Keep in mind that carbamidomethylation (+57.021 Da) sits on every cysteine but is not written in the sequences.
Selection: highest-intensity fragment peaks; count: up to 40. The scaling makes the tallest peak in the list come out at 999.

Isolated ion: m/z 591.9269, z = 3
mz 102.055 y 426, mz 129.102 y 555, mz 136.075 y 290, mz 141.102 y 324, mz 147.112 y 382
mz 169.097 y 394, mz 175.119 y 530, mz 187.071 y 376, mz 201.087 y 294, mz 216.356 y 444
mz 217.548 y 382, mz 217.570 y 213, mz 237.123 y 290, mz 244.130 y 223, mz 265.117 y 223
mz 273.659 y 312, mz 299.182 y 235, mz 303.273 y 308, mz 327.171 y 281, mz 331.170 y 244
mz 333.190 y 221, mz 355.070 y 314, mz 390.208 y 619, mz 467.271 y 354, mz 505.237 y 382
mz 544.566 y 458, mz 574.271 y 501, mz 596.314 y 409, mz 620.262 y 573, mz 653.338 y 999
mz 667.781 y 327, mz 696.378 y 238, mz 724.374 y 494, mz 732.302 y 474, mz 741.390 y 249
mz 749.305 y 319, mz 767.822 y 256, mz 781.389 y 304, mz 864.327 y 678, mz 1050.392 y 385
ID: RAAPAEGAGEDEDDGASR
Certainty: 99%
Modifications: none | Calculated mass: 1772.7561 Da | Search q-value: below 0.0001 | Source protein: Sodium/calcium exchanger 2 (SLC8A2, Q9UPR5) | Species: Homo sapiens | Precursor neutral mass: 1772.759 Da | Order not fixed by the main ion series: R1-A3, P4-A5, A16-S17
Matched peaks: b7 653.338, y8 864.327, y4 390.208, y6 620.262, y1 175.119, b8 724.374, E immonium 102.055, b6 596.314, int AP 169.097, y10 1050.392, y5 505.237, int EG 187.071, b5 467.271, int AP-CO 141.102, y7 749.305, b9 781.389, int AE 201.087, b7²⁺ 327.171, a8 696.378, b3 299.182, y3 333.190

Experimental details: The biological material was derived from Homo sapiens. Sample details: material: brain tissue; clinical group: idiopathic Parkinson's disease. Digestion enzyme: trypsin. The peptide ions were fragmented by HCD; the mass spectrometer was Q Exactive HF.